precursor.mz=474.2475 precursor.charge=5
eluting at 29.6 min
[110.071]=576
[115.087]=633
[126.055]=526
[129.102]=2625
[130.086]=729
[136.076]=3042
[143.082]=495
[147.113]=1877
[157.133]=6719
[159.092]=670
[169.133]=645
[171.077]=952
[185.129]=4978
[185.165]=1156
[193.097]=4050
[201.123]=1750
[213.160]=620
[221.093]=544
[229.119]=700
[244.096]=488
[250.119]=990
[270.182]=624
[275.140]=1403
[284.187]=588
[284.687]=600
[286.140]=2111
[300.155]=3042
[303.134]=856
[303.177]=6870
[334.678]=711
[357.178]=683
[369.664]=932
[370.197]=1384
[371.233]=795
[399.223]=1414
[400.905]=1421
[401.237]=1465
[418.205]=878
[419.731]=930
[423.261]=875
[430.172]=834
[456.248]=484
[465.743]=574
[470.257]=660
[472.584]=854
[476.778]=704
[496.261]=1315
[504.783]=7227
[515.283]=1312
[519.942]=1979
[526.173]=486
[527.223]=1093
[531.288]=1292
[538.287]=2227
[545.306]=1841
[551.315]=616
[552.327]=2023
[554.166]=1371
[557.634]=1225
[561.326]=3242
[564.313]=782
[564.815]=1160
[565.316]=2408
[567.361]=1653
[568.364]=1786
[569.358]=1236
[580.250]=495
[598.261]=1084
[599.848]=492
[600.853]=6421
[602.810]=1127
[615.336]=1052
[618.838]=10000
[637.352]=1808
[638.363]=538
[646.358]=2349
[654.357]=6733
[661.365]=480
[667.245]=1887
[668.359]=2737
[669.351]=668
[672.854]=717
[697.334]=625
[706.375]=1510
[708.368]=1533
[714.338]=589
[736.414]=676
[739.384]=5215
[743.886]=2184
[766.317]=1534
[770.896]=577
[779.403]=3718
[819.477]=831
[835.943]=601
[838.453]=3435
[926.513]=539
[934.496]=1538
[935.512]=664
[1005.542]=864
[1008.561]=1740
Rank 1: QDWPAVIAAADKYRENKTYK
Match probability: 0.98
Could also be: -
Mods: none | Monoisotopic mass: 2366.2019 Da | Intensity explained: 17% | Cleavages seen: 11 of 19 | Protein: Tetratricopeptide TPR_2 repeat protein (Amuc_0544, B2UP12) | Protein positions: 921-940 | Stretches of unproven order: Q1-D2, K12-Y19
Assigned peaks: y1-H2O (129.102), y1-NH3 (130.086), immonium Y (136.076), y1 (147.113), immonium W (159.092), b2 (244.096), b3 (430.172), y11³⁺ (472.584), y12³⁺ (496.261), y13³⁺ (519.942), b4 (527.223), y14³⁺ (557.634), b5-H2O (580.250), b5 (598.261), y9²⁺ (615.336), y10²⁺ (672.854), b6 (697.334), y11²⁺ (708.368), y12²⁺ (743.886), y13-NH3²⁺ (770.896), y13²⁺ (779.403), y14²⁺ (835.943)
Probable second peptide in the scan: LADIGLVAHLDQR/3 at m/z 474.27, with b2 (185.129), b3 (300.155), y2 (303.177), y3 (418.205), y4 (531.288), y6 (739.384), y7 (838.453), y9 (1008.561)

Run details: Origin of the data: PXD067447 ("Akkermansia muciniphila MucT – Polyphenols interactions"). The sample originates from Akkermansia muciniphila ATCC BAA-835. Experimental condition: strain: MucT (ATCC BAA-835); material: cells; medium: basal medium; treatment: vehicle control; time: 12 h. The digest was prepared with trypsin. For these measurements the instrument was Orbitrap Exploris 480 and fragmentation was done by HCD.